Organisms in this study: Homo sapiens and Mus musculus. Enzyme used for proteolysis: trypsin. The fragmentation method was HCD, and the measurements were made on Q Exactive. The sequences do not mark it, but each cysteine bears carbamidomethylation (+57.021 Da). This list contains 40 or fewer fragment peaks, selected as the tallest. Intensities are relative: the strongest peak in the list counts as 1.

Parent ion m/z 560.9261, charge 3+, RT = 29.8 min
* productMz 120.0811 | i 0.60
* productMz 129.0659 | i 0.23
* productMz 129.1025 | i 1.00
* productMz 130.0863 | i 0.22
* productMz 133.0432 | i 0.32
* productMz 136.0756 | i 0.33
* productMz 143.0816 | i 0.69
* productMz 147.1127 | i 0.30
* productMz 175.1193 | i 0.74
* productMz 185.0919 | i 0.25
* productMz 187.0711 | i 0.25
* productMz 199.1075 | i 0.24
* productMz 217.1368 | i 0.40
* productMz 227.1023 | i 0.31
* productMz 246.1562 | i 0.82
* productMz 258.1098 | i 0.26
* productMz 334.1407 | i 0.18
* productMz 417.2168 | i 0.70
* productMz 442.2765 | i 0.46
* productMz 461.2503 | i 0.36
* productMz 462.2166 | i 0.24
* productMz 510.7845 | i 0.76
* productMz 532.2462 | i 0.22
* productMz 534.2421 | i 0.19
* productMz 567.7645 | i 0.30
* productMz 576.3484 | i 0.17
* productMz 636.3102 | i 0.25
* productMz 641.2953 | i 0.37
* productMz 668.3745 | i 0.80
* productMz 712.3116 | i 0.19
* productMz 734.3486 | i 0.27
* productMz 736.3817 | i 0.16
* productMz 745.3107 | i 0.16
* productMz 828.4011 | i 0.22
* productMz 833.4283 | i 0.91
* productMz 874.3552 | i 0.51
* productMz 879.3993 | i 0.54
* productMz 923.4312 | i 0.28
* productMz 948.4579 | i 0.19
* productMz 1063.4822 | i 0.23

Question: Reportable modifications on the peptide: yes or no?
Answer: No modifications to list.

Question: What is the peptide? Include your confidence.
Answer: AAAGEFADDPCSSVKR (confident, 99%)

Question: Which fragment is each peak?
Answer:
833.4283 → y7
175.1193 → y1
417.2168 → y7++
143.0816 → b2
120.0811 → Imm-F
641.2953 → y11++
133.0432 → Imm-C(cam)
567.7645 → y10++
258.1098 → internal-AGE
1063.4822 → y9
532.2462 → y9++
948.4579 → y8
334.1407 → internal-GEF
576.3484 → y5
745.3107 → b15-NH3++
736.3817 → y6